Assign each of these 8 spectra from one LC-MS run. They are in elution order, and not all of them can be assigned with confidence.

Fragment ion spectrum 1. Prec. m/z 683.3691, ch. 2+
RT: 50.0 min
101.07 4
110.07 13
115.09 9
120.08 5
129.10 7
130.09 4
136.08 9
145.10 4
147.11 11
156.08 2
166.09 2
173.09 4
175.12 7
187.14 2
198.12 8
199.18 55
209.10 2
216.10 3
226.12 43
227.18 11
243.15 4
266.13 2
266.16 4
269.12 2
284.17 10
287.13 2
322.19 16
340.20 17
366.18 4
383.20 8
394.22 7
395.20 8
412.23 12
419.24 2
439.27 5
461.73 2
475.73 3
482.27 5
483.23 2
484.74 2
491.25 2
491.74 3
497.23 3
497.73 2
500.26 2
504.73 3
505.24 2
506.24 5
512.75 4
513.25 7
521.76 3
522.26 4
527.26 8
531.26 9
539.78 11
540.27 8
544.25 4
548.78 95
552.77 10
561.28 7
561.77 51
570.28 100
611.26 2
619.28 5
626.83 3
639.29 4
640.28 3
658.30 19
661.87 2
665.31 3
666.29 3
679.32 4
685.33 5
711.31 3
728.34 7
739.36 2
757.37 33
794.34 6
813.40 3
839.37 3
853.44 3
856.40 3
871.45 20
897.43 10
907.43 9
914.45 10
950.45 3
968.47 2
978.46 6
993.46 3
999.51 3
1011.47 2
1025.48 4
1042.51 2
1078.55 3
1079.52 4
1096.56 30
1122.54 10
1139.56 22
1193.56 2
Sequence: LIPQR[Deamidated]VMDQHK, probability 99%
PTMs: citrullination on R5 | Molecular formula: C59H100N18O17S | Calculated monoisotopic mass: 1364.7235 Da | Order not shown by the fragments: none
Fragment annotation: 101.07: Imm-Q, 110.07: Imm-H, 129.10: y1-H2O, 130.09: y1-NH3, 147.11: y1, 198.12: internal-PQ-CO, 199.18: a2, 226.12: internal-PQ, 227.18: b2, 266.13: internal-QH, 266.16: y2-H2O, 284.17: y2, 383.20: internal-PQR[Deamidated], 394.22: y3-H2O, 395.20: y3-NH3, 412.23: y3, 482.27: internal-PQR[Deamidated]V, 512.75: y8-H2O^2, 513.25: y8-NH3^2, 521.76: y8^2, 522.26: y8^2+i, 527.26: y4, 561.28: y9-H2O^2, 561.77: y9-NH3^2, 570.28: y9^2, 626.83: y10^2, 640.28: y5-H2O, 658.30: y5, 728.34: internal-PQR[Deamidated]VMD, 739.36: y6-H2O, 757.37: y6, 897.43: y7-NH3, 914.45: y7, 1025.48: y8-NH3, 1042.51: y8, 1122.54: y9-NH3, 1139.56: y9

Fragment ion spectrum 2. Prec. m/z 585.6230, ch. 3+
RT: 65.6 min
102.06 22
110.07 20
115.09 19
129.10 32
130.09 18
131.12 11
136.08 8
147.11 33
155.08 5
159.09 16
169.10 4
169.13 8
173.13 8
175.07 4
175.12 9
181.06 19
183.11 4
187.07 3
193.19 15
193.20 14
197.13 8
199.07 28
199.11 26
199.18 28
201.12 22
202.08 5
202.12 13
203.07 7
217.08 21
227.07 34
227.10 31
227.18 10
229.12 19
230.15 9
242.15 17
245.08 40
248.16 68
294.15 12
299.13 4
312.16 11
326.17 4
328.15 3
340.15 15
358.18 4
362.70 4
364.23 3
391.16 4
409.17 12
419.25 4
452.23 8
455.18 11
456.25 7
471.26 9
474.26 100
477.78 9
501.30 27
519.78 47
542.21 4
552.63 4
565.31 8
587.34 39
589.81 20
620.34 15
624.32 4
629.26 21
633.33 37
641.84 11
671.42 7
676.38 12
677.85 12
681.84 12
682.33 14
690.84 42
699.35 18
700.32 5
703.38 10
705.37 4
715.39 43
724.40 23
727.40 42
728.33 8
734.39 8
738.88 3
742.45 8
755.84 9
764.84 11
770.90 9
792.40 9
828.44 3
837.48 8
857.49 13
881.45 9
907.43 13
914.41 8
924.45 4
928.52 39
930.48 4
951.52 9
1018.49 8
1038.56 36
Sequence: EDLDSR[Deamidated]SNLHLPETK, probability 99%
PTMs: citrullination on R6 | Molecular formula: C73H119N21O29 | Calculated monoisotopic mass: 1753.8483 Da | Order not shown by the fragments: E1-D2, S5-R6, P12-E13
Fragment annotation: 102.06: a1, 110.07: Imm-H, 129.10: y1-H2O, 130.09: y1-NH3, 147.11: y1, 175.07: internal-DS-CO, 199.11: internal-PE-CO, 202.08: internal-SN, 203.07: internal-DS, 217.08: a2, 227.07: b2-H2O, 227.10: internal-PE, 229.12: y4-NH3^2, 230.15: y2-H2O, 245.08: b2, 248.16: y2, 328.15: internal-PET, 340.15: b3-H2O, 362.70: y6^2, 364.23: internal-LHL, 419.25: y7^2, 452.23: internal-SNLH, 455.18: b4-H2O, 456.25: y4-H2O, 474.26: y4, 519.78: y9^2, 542.21: b5-H2O, 587.34: y5, 589.81: y10-NH3^2, 633.33: y11-NH3^2, 641.84: y11^2, 690.84: y12-NH3^2, 699.35: y12^2, 724.40: y6, 837.48: y7, 951.52: y8, 1038.56: y9

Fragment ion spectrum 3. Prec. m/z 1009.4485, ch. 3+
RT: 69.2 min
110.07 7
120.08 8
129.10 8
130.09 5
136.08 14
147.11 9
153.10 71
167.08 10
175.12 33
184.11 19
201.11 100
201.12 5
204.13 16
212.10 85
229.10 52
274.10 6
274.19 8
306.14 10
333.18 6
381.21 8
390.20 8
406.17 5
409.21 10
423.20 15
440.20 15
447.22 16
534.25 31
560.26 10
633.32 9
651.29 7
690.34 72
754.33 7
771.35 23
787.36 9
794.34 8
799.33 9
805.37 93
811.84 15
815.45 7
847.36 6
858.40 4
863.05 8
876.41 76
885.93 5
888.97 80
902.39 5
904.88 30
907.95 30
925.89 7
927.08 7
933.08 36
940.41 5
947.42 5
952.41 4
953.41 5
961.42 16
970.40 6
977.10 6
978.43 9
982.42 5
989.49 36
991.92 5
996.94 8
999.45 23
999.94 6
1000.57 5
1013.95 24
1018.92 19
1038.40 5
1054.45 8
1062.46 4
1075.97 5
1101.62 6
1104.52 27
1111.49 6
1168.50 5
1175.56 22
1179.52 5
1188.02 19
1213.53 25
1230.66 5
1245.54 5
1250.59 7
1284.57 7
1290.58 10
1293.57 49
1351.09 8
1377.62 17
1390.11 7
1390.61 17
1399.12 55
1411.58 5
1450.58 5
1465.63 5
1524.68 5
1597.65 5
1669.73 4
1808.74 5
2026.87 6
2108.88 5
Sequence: PMPNPNPNHPSSSGSFSDADLADGVSGGEGK via the M+1 peak, probability 90%
PTMs: none | Molecular formula: C125H189N37O49S | Calculated monoisotopic mass: 3024.3156 Da | Order not shown by the fragments: P1-M2, P3-N4, P5-N6, P7-H9, P10-S15
Fragment annotation: 110.07: Imm-H, 120.08: Imm-F, 129.10: y1-H2O, 130.09: y1-NH3, 147.11: y1, 184.11: internal-PN-CO, 201.11: a2, 204.13: y2, 212.10: internal-PN, 229.10: b2, 274.10: internal-SDA, 333.18: y3, 390.20: y4, 423.20: internal-PNPN, 440.20: b4, 447.22: y5, 534.25: y6, 560.26: internal-PNPNH, 633.32: y7, 651.29: b6, 690.34: y8, 754.33: y16-NH3^2, 787.36: y9-H2O, 805.37: y9, 858.40: y10-H2O, 876.41: y10, 925.89: b18^2, 933.08: y29^3, 961.42: b19^2, 982.42: b9-NH3, 989.49: y11, 999.45: b9, 1013.95: y22^2, 1018.92: b20^2, 1104.52: y12, 1168.50: b23^2, 1175.56: y13, 1179.52: y25-NH3^2, 1188.02: y25^2, 1284.57: y27-H2O^2, 1290.58: y14, 1293.57: y27^2, 1377.62: y15, 1390.11: y29-H2O^2, 1390.61: y29-NH3^2, 1399.12: y29^2, 1524.68: y16

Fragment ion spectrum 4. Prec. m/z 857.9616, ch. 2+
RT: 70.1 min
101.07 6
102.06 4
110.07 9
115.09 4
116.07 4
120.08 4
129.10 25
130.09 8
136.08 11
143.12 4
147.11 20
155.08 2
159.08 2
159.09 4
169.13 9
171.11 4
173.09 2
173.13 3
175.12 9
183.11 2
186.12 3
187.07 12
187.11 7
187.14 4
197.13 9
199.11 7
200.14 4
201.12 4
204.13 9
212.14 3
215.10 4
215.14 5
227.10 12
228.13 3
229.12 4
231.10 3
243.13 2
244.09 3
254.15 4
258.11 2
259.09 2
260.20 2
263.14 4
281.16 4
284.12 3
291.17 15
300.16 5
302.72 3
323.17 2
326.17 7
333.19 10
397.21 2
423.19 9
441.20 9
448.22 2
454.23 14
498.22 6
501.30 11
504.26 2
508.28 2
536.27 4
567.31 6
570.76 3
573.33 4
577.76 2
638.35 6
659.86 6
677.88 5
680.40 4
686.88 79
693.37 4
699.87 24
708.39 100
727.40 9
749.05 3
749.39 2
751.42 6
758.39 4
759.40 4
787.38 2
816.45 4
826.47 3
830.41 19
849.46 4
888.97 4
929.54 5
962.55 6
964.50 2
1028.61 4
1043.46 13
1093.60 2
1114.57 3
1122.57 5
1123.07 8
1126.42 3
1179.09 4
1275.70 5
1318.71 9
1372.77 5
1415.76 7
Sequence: EGIPPQQ[Deamidated]QRLIYSGK, probability 55%; or EGIPPQQQ[Deamidated]RLIYSGK, probability 40%
The doubt is over which residue is modified.
Fragment annotation for the leading candidate: 101.07: Imm-Q, 102.06: a1, 129.10: y1-H2O, 130.09: y1-NH3, 136.08: Imm-Y, 147.11: y1, 159.08: a2, 186.12: y2-H2O, 187.07: b2, 187.11: y2-NH3, 204.13: y2, 291.17: y3, 300.16: b3, 323.17: internal-PPQ, 397.21: b4, 454.23: y4, 567.31: y5, 659.86: y11^2, 680.40: y6, 699.87: y12-NH3^2, 708.39: y12^2, 849.46: precursor-NH3^2, 1093.60: y9, 1318.71: y11, 1415.76: y12

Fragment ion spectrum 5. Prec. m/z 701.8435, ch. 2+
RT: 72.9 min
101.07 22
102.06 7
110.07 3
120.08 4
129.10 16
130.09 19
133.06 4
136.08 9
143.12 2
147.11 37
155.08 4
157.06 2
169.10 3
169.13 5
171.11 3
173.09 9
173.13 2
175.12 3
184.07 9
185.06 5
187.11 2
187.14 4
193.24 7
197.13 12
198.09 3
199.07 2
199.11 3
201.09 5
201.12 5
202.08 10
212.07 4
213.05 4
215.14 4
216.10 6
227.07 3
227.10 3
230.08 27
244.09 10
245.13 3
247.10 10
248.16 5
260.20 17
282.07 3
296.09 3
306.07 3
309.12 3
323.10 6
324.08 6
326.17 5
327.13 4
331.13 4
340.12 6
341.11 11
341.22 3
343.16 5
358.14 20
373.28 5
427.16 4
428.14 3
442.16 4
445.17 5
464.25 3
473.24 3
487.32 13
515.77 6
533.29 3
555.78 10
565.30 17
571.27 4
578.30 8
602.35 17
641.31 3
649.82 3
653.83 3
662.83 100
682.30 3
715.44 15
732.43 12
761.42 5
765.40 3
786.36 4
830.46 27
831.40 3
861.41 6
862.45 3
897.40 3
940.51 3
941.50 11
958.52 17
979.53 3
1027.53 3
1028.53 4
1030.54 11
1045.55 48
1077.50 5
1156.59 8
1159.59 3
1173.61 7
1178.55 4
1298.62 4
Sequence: N[Deamidated]NQSQDLDNLIK, probability 55%; or NN[Deamidated]QSQDLDNLIK, probability 40%
The doubt is over which residue is modified.
Fragment annotation for the leading candidate: 101.07: Imm-Q, 129.10: y1-H2O, 130.09: y1-NH3, 147.11: y1, 198.09: internal-QS-H2O, 202.08: a2, 212.07: b2-H2O, 213.05: b2-NH3, 216.10: internal-QS, 230.08: b2, 244.09: internal-QD, 260.20: y2, 331.13: internal-SQD, 340.12: b3-H2O, 341.11: b3-NH3, 341.22: internal-NLI, 343.16: internal-LDN, 358.14: b3, 373.28: y3, 427.16: b4-H2O, 428.14: b4-NH3, 445.17: b4, 487.32: y4, 578.30: y10-H2O^2, 602.35: y5, 715.44: y6, 830.46: y7, 940.51: y8-H2O, 941.50: y8-NH3, 958.52: y8, 1027.53: y9-H2O, 1028.53: y9-NH3, 1045.55: y9, 1156.59: y10-NH3, 1173.61: y10

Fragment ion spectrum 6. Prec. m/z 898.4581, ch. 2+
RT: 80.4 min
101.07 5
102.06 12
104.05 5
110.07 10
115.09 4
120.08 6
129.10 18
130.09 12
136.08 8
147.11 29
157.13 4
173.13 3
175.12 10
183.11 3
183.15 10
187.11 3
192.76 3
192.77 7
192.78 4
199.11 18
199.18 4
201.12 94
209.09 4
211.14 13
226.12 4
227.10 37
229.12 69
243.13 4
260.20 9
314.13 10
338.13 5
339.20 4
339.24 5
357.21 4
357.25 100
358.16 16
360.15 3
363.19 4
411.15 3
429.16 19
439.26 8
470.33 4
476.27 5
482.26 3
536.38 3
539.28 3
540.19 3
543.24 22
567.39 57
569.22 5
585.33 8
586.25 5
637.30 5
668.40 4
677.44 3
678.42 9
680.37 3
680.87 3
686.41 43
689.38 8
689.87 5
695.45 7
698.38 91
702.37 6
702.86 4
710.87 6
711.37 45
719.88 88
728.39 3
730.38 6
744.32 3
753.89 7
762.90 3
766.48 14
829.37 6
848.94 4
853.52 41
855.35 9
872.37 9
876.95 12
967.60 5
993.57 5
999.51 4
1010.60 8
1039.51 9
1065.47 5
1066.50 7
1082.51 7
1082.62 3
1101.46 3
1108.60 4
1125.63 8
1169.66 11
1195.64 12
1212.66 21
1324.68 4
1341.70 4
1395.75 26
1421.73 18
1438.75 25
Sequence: DLEPESDR[Deamidated]SAQPLPLK, probability 99%
PTMs: citrullination on R8 | Molecular formula: C77H126N20O29 | Calculated monoisotopic mass: 1794.9000 Da | Order not shown by the fragments: D1-L2
Fragment annotation: 101.07: Imm-Q, 102.06: Imm-E, 129.10: y1-H2O, 130.09: y1-NH3, 147.11: y1, 183.15: internal-PL-CO, 199.11: internal-EP-CO, 201.12: a2, 209.09: internal-EP-H2O, 211.14: internal-PL, 226.12: internal-QP, 227.10: internal-EP, 229.12: b2, 243.13: internal-LE, 260.20: y2, 314.13: internal-PES, 339.20: internal-QPL, 339.24: y3-H2O, 357.25: y3, 358.16: b3, 360.15: internal-SDR[Deamidated], 429.16: internal-PESD, 470.33: y4, 567.39: y5, 586.25: internal-PESDR[Deamidated], 678.42: y6-NH3, 695.45: y6, 710.87: y13-H2O^2, 711.37: y13-NH3^2, 719.88: y13^2, 766.48: y7, 853.52: y8, 993.57: y9-NH3, 1010.60: y9, 1101.46: b10, 1108.60: y10-NH3, 1125.63: y10, 1195.64: y11-NH3, 1212.66: y11, 1324.68: y12-NH3, 1341.70: y12, 1421.73: y13-NH3, 1438.75: y13

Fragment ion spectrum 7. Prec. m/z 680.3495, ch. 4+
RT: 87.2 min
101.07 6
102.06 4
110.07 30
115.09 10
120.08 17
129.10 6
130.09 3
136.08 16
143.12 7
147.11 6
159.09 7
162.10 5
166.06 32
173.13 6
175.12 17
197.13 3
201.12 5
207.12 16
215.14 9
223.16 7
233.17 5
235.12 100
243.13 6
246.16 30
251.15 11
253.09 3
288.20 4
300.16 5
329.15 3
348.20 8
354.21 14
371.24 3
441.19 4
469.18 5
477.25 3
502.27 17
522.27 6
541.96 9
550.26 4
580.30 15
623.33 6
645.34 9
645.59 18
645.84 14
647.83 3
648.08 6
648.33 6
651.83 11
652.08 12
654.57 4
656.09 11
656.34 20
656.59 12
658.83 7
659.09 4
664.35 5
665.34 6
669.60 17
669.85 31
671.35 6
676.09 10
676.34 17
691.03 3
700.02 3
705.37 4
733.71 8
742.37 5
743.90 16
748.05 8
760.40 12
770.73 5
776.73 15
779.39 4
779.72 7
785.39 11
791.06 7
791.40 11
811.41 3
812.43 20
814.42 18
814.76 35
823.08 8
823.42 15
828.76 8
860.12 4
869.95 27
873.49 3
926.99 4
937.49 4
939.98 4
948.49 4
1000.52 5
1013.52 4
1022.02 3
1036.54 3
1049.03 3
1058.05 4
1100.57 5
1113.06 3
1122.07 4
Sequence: PHLEGAAFR[Deamidated]DHQLLEPIRDFEAR, probability 60%; or PHLEGAAFRDHQLLEPIRDFEAR via the M+1 peak, probability 30%; or PHLEGAAFRDHQ[Deamidated]LLEPIRDFEAR, probability 5%
Fragment annotation for the leading candidate: 101.07: Imm-Q, 102.06: Imm-E, 110.07: Imm-H, 120.08: Imm-F, 175.12: y1, 207.12: a2, 215.14: internal-LE-CO, 223.16: internal-HL-CO, 235.12: b2, 243.13: internal-LE, 246.16: y2, 251.15: internal-HL, 253.09: internal-DH, 300.16: internal-LEG, 329.15: internal-EGAA, 348.20: b3, 477.25: b4, 502.27: y8^2, 522.27: y4, 541.96: y13^3, 580.30: y14^3, 623.33: y10^2, 656.09: y22^4, 656.34: y22^4+i, 656.59: y22^4+2i, 676.09: precursor-NH3^4, 676.34: b7, 705.37: y17^3, 743.90: y12^2, 748.05: y19^3, 785.39: b14-NH3^2, 791.06: y20^3, 791.40: y20^3+i, 812.43: y13^2, 823.42: b8, 828.76: y21^3, 869.95: y14^2, 939.98: y15-NH3^2, 948.49: y15^2, 1013.52: y16-NH3^2, 1022.02: y16^2, 1049.03: y17-NH3^2, 1113.06: y19-NH3^2

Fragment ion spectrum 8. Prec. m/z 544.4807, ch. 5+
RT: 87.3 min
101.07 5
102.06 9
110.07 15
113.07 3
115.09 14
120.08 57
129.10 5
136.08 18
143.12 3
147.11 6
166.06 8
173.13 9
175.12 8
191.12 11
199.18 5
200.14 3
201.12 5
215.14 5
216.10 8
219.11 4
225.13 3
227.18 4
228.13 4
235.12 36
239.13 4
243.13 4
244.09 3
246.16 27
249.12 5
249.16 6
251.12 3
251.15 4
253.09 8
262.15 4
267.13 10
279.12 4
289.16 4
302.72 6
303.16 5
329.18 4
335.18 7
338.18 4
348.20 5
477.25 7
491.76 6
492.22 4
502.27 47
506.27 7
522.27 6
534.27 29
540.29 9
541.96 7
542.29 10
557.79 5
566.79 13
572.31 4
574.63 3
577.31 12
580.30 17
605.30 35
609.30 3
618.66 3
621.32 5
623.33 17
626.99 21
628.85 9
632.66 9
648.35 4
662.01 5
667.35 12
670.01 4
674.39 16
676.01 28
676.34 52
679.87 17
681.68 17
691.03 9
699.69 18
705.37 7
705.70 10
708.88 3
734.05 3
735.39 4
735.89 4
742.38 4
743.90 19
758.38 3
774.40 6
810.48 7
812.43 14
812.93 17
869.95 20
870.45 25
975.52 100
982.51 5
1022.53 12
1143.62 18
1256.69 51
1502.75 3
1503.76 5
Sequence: PHLEGAAFRDHQLLEPIRDFEAR via the M+1 peak, probability 65%; or PHLEGAAFR[Deamidated]DHQLLEPIRDFEAR, probability 10%; or PHLEGAAFRDHQ[Deamidated]LLEPIRDFEAR, probability 10%
Fragment annotation for the leading candidate: 101.07: Imm-Q, 102.06: Imm-E, 110.07: Imm-H, 120.08: Imm-F, 175.12: y1, 235.12: b2, 239.13: b4^2, 246.16: y2, 303.16: b6^2, 335.18: y8^3, 348.20: b3, 477.25: b4, 502.27: y8^2, 506.27: a5, 522.27: y4, 534.27: b5, 541.96: y13^3, 542.29: y13^3+i, 557.79: y9-H2O^2, 566.79: y9^2, 577.31: a6, 580.30: y14^3, 605.30: b6, 623.33: y10^2, 648.35: a7, 676.34: b7, 679.87: y11^2, 735.39: y12-NH3^2, 735.89: y12-NH3^2+i, 743.90: y12^2, 758.38: internal-PIRDFE, 812.43: y13^2, 812.93: y13^2+i, 869.95: y14^2, 870.45: y14^2+i

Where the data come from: The sample comes from Homo sapiens. The sample: material: saliva; clinical group: healthy; fraction: 1. Cleavage enzyme: trypsin. Method used for fragmentation: HCD.